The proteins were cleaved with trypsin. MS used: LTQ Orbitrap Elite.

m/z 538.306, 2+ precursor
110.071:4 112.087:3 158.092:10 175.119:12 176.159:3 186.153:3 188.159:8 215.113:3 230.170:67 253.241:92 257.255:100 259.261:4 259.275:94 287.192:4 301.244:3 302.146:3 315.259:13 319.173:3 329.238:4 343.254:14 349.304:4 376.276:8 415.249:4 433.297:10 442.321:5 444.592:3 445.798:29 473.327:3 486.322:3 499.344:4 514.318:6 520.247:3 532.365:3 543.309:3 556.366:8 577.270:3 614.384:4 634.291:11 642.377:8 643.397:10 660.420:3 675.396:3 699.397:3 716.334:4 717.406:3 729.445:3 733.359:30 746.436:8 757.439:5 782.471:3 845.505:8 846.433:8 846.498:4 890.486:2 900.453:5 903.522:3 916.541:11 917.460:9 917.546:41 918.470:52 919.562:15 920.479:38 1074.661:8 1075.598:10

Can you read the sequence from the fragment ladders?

Neutral precursor mass: 1074.597 Da, from m/z 538.306 at charge 2+.

y series, reading in from the C-terminus, initial value water plus a proton (19.018):
y1 175.119: +156.101 = R
y3 319.173: +144.054 = maybe G + S; order not shown
y5 520.247: +201.074 = maybe N + S; order not shown
y6 577.270: +57.023 = G
y7 634.291: +57.021 = G
y8 733.359: +99.068 = V
Step from the last y ion to MH+: 342.25 = L/I with the terminal +229.16

Stepping through the b ions from the N-terminus, beginning from a proton (1.007):
b1 343.254: +342.247 = L/I with the terminal +229.16
b2 442.321: +99.067 = V
b3 499.344: +57.023 = G
b4 556.366: +57.022 = G
b5 643.397: +87.031 = S
b6 757.439: +114.042 = N
The gap from the last b ion to the whole peptide (MH+, less water) is 300.16, which corresponds to an unread stretch

That gives [TMT6plex]-LVGGSN[144.054 Da]R; these steps do not settle the rest. I and L are not distinguished.

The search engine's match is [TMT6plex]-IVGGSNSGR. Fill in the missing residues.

144.054 = SG (calculated 144.053)
Calculated mass 1074.598 Da; observed 1074.597 Da.

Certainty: very high, 99%
Identified fragments: 112.087 is R-NH3 immonium, 158.092 is y1-NH3, 175.119 is y1, 215.113 is y2-NH3, 230.170 is cleaved tag, 302.146 is y3-NH3, 315.259 is a1, 319.173 is y3, 343.254 is b1, 442.321 is b2, 499.344 is b3, 520.247 is y5, 556.366 is b4, 577.270 is y6, 634.291 is y7, 643.397 is b5, 716.334 is y8-NH3, 729.445 is a6, 733.359 is y8, 757.439 is b6, 1075.598 is precursor